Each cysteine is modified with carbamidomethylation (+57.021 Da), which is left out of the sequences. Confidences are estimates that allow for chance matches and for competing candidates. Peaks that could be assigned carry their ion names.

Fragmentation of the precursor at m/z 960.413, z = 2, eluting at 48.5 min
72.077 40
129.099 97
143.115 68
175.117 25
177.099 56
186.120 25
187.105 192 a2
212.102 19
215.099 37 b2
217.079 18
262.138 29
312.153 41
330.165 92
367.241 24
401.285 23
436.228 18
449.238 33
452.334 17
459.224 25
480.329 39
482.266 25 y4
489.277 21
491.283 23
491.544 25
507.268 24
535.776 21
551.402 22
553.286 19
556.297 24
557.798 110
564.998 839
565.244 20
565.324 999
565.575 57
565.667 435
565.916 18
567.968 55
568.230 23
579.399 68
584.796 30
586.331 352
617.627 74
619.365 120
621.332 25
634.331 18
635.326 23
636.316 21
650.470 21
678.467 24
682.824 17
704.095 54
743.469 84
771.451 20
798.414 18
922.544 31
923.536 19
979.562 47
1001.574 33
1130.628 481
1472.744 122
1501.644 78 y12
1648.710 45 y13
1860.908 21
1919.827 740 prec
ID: DVGFDCSYHIDEPTHK
Assignment confidence: 0.90
Backbone bonds with an ion: 4 of 15; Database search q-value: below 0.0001; Protein match: Predicted small metal-binding protein (CPM_1093, A0A1N5USU2); Residues: 10-25; Organism: Cuniculiplasma divulgatum; Measured neutral mass: 1918.811 Da

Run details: Species: Cuniculiplasma divulgatum. Sample conditions: strain: S5 (JCM 30642T); material: cells; medium: modified DSMZ medium 88. The proteins underwent trypsin digestion.